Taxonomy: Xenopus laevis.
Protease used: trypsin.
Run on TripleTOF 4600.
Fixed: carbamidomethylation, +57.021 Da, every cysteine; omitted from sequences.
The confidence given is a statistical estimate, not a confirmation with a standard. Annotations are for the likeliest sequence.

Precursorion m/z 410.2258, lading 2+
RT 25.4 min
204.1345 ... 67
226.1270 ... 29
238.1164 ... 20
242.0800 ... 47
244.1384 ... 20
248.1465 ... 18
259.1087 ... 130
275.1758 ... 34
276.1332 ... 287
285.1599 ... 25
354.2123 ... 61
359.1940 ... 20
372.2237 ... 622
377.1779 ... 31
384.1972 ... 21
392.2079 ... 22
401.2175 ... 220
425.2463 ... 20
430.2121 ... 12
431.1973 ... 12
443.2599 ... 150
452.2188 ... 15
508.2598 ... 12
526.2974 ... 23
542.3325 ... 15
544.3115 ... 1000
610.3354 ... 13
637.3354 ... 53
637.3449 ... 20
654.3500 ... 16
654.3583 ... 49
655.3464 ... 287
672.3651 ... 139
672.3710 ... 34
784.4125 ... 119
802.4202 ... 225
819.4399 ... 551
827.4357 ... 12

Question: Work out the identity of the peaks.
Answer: 204.1345 = y2 +GK, 275.1758 = y3 +A, 372.2237 = y4 +P, 443.2599 = y5 +A, 544.3115 = y6 +T, 672.3651 = y7 +Q, 276.1332 = b2 +FQ, 377.1779 = b3 +T, 354.2123 = y4-H2O, 526.2974 = y6-H2O, 654.3583 = y7-H2O, 655.3464 = y7-NH3, 259.1087 = b2-NH3, 430.2121 = b4-H2O, 431.1973 = b4-NH3, 401.2175 = precursor-H2O^2, 819.4399 = precursor

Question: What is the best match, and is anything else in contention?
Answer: FQTAPAGK
How sure: secure, 99%

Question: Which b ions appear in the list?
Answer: b2 and b3.

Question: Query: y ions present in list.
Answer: y2, y3, y4, y5, y6 and y7.

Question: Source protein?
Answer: Mitochondrial carnitine/acylcarnitine carrier protein (slc25a20.L, Q7ZTP9), residues 237 to 244; number of other genes with the same peptide: 1.